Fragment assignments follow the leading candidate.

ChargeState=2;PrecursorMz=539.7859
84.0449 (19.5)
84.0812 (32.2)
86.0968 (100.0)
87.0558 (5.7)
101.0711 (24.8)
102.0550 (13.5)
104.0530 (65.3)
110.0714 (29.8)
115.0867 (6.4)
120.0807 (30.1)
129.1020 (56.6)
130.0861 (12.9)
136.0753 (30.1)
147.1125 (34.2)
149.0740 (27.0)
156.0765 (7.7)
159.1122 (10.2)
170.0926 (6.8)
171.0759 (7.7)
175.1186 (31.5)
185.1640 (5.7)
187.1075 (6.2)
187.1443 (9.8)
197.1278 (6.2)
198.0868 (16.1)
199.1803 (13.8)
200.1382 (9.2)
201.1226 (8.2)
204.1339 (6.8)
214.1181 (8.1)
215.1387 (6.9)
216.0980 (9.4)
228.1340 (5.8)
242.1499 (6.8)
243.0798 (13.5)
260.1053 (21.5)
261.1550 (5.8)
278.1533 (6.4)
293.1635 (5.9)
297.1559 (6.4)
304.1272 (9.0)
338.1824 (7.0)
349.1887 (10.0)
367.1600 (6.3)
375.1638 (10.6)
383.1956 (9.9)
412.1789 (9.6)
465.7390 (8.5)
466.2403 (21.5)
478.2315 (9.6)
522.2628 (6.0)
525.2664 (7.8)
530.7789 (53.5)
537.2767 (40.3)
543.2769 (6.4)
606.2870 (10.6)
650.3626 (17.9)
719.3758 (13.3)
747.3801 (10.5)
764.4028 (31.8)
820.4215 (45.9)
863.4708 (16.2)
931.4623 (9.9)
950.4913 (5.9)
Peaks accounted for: immonium Q-17 at 84.0449, immonium L/I at 86.0968, immonium N at 87.0558, a1 at 101.0711, immonium Y at 136.0753, y1 at 175.1186, b2-18 at 198.0868, b2 at 216.0980, b3-18 at 297.1559, y2 at 338.1824, b4-17 at 412.1789, y3 at 466.2403, b5-17 at 525.2664, p-18(2+) at 530.7789, y4 at 537.2767, y5 at 650.3626, y6-17 at 747.3801, y6 at 764.4028, y7 at 863.4708
ID: QSVNLAQYR 99%
Molecular formula: C46H75N15O15; Precursor error: +0.5 ppm; Bonds covered: 7 of 8; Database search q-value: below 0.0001
Looks chimeric with: MQTLQEAMK, charge 2, m/z 540.26; its peaks: y1 at 147.1125, b2 at 260.1053, y2 at 278.1533, y3 at 349.1887, y4 at 478.2315, y5 at 606.2870, y6 at 719.3758, y7 at 820.4215

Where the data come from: The sample was obtained from Nasonia vitripennis. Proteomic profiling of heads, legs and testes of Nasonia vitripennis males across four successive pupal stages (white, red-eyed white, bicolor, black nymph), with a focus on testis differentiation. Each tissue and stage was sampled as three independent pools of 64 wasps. Digestion was done with trypsin. The measurements were made on Q Exactive HF.